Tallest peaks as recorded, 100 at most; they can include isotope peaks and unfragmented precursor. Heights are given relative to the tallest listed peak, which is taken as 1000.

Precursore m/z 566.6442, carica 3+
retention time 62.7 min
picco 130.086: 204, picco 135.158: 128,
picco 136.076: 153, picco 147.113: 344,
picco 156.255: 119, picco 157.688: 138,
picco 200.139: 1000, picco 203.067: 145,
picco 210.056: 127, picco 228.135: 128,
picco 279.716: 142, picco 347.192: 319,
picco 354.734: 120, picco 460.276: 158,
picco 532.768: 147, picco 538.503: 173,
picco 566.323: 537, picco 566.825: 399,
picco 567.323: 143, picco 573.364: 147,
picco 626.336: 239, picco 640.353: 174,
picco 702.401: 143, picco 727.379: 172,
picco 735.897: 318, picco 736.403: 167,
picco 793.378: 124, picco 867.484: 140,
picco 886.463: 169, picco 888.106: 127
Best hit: (cam)-GINRQLQEELIAEK (0.70); alternatively something else (0.30)
Observed mass: 1696.911 Da
Annotation: y1 147.113, y3 347.192, y4 460.276, y5 573.364, y6 702.401, y12++ 735.897, b2 228.135, b5 626.336, b7 867.484, y1-NH3 130.086, y12-NH3++ 727.379, a2 200.139, y12++ isotope 736.403

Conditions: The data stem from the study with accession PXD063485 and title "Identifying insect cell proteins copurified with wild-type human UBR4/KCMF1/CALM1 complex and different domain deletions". Organism(s): Trichoplusia ni. Conditions of this sample: strain: High Five cells; material: purified recombinant human UBR4/KCMF1/CALM1 complex with copurified insect proteins; extract: HisTrap affinity and size-exclusion purification. Digestion of the proteins employed trypsin. Instrument: Orbitrap Exploris 480, HCD.